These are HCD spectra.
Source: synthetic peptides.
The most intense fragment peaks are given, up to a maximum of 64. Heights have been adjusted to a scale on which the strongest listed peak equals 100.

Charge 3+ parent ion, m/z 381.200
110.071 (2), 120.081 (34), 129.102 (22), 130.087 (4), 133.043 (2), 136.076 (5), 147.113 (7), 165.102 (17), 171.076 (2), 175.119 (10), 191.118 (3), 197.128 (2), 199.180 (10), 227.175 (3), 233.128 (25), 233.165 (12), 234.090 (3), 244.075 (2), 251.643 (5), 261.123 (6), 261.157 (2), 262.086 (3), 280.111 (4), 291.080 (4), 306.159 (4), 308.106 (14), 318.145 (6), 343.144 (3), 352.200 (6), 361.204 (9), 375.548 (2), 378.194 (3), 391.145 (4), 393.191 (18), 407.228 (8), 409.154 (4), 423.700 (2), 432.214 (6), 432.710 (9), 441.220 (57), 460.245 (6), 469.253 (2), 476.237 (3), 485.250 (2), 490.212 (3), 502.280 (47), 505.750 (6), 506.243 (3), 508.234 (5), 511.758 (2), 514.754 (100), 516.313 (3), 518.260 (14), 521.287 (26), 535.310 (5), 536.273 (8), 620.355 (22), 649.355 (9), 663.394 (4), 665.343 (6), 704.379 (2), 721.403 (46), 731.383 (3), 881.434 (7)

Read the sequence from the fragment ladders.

From precursor m/z 381.200 and charge 3+, the neutral mass comes to 1140.578 Da.

The y series goes from the C-terminus, and its starting value is water plus a proton (19.018):
y1 175.119: +156.101 = R
y2 306.159: +131.040 = M
y3 393.191: +87.032 = S
y4 521.287: +128.096 = K
y5 620.355: +99.068 = V
y6 721.403: +101.048 = T
y7 881.434: +160.031 = C(+57.02)
From the final y ion to the whole peptide (MH+): 260.15 = maybe F + L/I; order not shown

That gives {260.15}C[Carbamidomethyl]TVKSMR; these steps do not settle the rest.

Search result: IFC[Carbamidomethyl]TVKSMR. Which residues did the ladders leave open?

260.15 Da is IF, whose residues add up to 260.152.
Calculated mass 1140.578 Da; observed 1140.578 Da.

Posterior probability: 0.99
Fragment assignments:
120.081  imm F
133.043  imm C(cam)
175.119  y1
233.165  a2
234.090  internal C[Carbamidomethyl]T-CO
244.075  internal C[Carbamidomethyl]T-H2O
261.157  b2
262.086  internal C[Carbamidomethyl]T
280.111  internal FC[Carbamidomethyl]-CO
306.159  y2
308.106  internal FC[Carbamidomethyl]
352.200  y6-H2O++
361.204  y6++
391.145  internal FC[Carbamidomethyl]T-H2O
393.191  y3
409.154  internal FC[Carbamidomethyl]T
432.214  y7-H2O++
432.710  y7-NH3++
441.220  y7++
505.750  y8-H2O++
506.243  y8-NH3++
514.754  y8++
521.287  y4
620.355  y5
704.379  y6-NH3
721.403  y6
881.434  y7